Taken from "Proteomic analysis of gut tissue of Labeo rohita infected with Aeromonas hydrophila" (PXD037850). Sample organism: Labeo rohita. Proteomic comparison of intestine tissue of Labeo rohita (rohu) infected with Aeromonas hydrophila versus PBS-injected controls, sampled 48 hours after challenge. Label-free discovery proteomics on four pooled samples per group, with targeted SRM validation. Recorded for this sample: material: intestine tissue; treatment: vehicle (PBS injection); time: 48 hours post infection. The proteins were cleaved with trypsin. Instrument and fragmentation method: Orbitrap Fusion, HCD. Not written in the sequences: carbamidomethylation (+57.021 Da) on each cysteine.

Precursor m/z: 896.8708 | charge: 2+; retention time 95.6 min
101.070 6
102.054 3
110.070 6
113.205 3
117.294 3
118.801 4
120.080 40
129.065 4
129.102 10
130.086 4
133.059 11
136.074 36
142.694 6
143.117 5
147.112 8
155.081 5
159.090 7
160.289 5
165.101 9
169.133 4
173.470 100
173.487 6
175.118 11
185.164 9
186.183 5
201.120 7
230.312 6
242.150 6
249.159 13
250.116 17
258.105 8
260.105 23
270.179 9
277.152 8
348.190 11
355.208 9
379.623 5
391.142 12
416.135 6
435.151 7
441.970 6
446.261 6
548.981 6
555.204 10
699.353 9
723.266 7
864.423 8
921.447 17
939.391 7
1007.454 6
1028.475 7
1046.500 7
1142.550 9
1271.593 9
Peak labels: {"immonium Q": 101.07, "immonium F": 120.08, "y1": 133.06, "immonium W": 159.09, "b2": 260.11, "b3": 391.14, "internal-ADTM[Oxidation]": 435.15, "y5": 555.20, "y7-H2O": 723.27, "b7": 939.39}
Possible peptides:
- VCMFSQWIADTM[Oxidation]SSN, probability 90%
Chemical formula: C75H113N19O26S3
Error: +0.2 ppm
Matched intensity: 23%
Measured neutral mass: 1791.727 Da
Order taken from the database: V1-C2, F4-W7, I8-D10, T11-S14